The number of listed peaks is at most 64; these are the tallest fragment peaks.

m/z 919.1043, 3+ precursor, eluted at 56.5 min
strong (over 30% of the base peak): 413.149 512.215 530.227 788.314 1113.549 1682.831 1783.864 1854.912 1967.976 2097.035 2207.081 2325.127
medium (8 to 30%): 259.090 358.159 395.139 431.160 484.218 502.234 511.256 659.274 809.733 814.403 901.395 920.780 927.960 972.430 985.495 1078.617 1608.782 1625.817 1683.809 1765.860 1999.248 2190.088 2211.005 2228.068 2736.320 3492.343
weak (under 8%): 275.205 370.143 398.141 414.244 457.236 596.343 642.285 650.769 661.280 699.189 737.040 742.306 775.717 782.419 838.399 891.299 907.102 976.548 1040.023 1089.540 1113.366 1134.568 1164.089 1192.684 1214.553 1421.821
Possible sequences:
* C[+39.9949]VSTVEELATGSFQETIDDTTVNKK: 35%
* anything else: 65%
Peak annotations: 275.205 y2, 1625.817 y14, 1682.831 y15, 1783.864 y16, 1854.912 y17, 927.960 y17^2, 1967.976 y18, 2097.035 y19, 1113.549 y20^2, 2325.127 y21, 431.160 b4, 530.227 b5, 659.274 b6, 788.314 b7, 901.395 b8, 972.430 b9, 1608.782 y14-17, 1765.860 y16-18, 1040.023 y19-18^2, 413.149 b4-18, 512.215 b5-18, 502.234 a5, 358.159 int(VEE)

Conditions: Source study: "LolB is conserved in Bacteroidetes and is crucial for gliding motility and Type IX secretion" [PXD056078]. The origin of the sample is Flavobacterium johnsoniae. Membranes pelleted by ultracentrifugation, inner membrane solubilized with N-lauroylsarcosine; FASP trypsin digestion; nanoElute2 60 min gradient, C18 25 cm column; timsTOF Pro PASEF; PEAKS label-free quantification. Protease for the digest: trypsin. Instrument: timsTOF Pro.